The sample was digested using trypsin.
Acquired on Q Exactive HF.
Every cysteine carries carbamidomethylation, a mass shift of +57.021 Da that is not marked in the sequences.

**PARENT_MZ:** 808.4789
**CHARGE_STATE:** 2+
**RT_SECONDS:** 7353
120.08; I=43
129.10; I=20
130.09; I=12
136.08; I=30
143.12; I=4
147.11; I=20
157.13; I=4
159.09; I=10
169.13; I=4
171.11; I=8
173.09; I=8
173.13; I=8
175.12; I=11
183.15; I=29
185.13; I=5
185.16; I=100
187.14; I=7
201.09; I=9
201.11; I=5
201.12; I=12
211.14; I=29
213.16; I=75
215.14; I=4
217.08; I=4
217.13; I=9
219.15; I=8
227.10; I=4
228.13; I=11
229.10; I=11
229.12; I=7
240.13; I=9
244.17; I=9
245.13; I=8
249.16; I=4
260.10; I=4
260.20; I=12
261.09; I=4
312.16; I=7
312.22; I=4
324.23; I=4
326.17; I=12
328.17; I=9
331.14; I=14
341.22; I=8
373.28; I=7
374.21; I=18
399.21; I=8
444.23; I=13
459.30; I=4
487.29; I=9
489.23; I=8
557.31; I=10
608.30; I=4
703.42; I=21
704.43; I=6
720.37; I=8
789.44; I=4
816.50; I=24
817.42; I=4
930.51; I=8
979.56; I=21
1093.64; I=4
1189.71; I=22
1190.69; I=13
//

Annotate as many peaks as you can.
ion	m/z
y1	147.11
y2	260.20
y3	373.28
y6	703.42
y7	816.50
y8	979.56
y10	1189.71
b2	213.16
b3	312.22
y1-H2O	129.10
y1-NH3	130.09
a2	185.16
LG-CO internal	143.12
LG internal	171.11
PL-CO internal	183.15
PL internal	211.14
VDP internal	312.16
DPL internal	326.17
LGC internal	331.14
PLY internal	374.21
LGCL internal	444.23
PLYL internal	487.29
DPLY internal	489.23
Y immonium	136.08

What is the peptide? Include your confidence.
1. LVVDPLYLGCLIIK (0.99)

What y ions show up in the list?
y1, y2, y3, y6, y7, y8 and y10.

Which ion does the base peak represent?
Identity of m/z 185.16: a2 - the first 2 residues (LV), charge 1+, minus CO.

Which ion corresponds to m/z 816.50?
The ion at m/z 816.50 is y7, corresponding to the last 7 residues (LGCLIIK), charge 1+.

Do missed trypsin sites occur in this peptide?
Zero missed sites.